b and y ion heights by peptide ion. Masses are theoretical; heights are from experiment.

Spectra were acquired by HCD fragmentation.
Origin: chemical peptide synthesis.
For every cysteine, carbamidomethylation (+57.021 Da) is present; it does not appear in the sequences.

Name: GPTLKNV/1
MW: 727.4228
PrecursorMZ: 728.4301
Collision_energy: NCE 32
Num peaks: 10
155.081 13 b2
232.129 11 y2
256.129 100 b3
360.224 61 y3
369.213 44 b4
473.308 17 y4
497.308 28 b5
574.356 3 y5
611.351 37 b6
671.409 3 y6

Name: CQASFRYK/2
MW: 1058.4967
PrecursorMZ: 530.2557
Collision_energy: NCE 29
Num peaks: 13
147.113 41 y1
289.096 41 b2
310.176 4 y2
360.134 14 b3
386.211 2 y6++
450.240 3 y7++
457.203 3 b7++
466.277 9 y3
613.346 12 y4
700.378 43 y5
750.335 3 b6
771.415 100 y6
899.473 8 y7

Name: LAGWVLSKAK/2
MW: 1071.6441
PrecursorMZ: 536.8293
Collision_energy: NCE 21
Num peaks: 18
147.113 10 y1
185.128 31 b2
218.150 7 y2
242.150 10 b3
346.245 3 y3
416.258 3 y7++
428.229 20 b4
433.277 16 y4
444.769 100 y8++
480.287 47 y9++
527.298 24 b5
546.361 42 y5
640.382 6 b6
645.429 59 y6
831.509 10 y7
888.530 57 y8
926.546 12 b9
959.567 9 y9

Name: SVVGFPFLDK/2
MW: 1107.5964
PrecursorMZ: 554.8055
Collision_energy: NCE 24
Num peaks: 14
147.113 1 y1
187.108 64 b2
262.140 2 y2
286.176 15 b3
343.198 5 b4
375.224 2 y3
383.710 4 y6++
461.755 45 y8++
490.266 3 b5
511.289 1 y9++
619.345 34 y5
766.413 14 y6
823.435 76 y7
922.503 100 y8

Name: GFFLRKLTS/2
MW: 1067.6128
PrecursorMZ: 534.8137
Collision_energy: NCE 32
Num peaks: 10
205.097 22 b2
302.692 10 y5++
352.166 55 b3
359.235 10 y6++
432.769 50 y7++
465.250 4 b4
506.303 11 y8++
604.378 100 y5
717.462 64 y6
864.530 39 y7

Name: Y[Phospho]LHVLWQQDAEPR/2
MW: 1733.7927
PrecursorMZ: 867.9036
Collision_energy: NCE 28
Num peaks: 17
175.119 6 y1
272.172 42 y2
472.251 25 y4
494.180 64 b3
587.278 4 y5
593.248 48 b4
689.847 62 y11++
706.332 37 b5
715.337 12 y6
843.396 28 y7
892.412 11 b6
1020.470 6 b7
1029.475 60 y8
1142.559 100 y9
1241.627 43 y10
1263.556 20 b9
1463.635 19 b11

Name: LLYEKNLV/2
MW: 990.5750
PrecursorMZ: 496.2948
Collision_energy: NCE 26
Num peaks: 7
227.175 20 b2
383.211 4 y6++
439.753 2 y7++
473.308 4 y4
602.351 9 y5
765.414 100 y6
878.498 20 y7

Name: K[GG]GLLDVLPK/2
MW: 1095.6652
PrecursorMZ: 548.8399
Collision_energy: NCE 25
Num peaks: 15
147.113 4 y1
244.166 100 y2
300.167 10 b2
357.250 13 y3
413.251 22 b3
456.318 27 y4
526.335 16 b4
571.345 17 y5
641.362 22 b5
684.429 21 y6
740.430 17 b6
797.513 19 y7
853.514 85 b7
854.535 47 y8
950.567 2 b8

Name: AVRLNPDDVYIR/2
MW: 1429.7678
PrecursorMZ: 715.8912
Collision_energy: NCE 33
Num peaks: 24
171.113 12 b2
175.119 55 y1
288.203 6 y2
327.214 17 b3
439.224 2 y7++
440.298 3 b4
441.227 8 b8++
451.266 7 y3
490.762 4 b9++
550.335 95 y4
554.341 13 b5
572.293 2 b10++
630.838 5 y10++
665.362 48 y5
680.373 2 y11++
766.421 45 b7
780.389 3 y6
877.441 41 y7
881.448 100 b8
980.516 23 b9
991.484 19 y8
1104.568 24 y9
1143.579 22 b10
1256.663 14 b11

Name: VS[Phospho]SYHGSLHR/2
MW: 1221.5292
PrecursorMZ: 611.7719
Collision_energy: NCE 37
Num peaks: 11
175.119 39 y1
312.178 9 y2
353.691 54 y6++
425.262 5 y3
435.222 8 y7++
478.738 3 y8++
512.294 14 y4
569.315 100 y5
706.374 44 y6
869.438 8 y7
956.470 3 y8

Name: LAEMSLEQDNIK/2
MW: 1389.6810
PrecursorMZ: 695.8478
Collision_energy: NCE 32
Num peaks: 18
147.113 26 y1
185.128 100 b2
260.197 10 y2
314.171 73 b3
374.240 19 y3
445.212 4 b4
473.746 3 y8++
489.267 24 y4
532.244 4 b5
539.266 5 y9++
617.325 26 y5
746.368 48 y6
859.452 31 y7
946.484 80 y8
1077.525 37 y9
1131.499 3 b10
1206.567 24 y10
1277.604 11 y11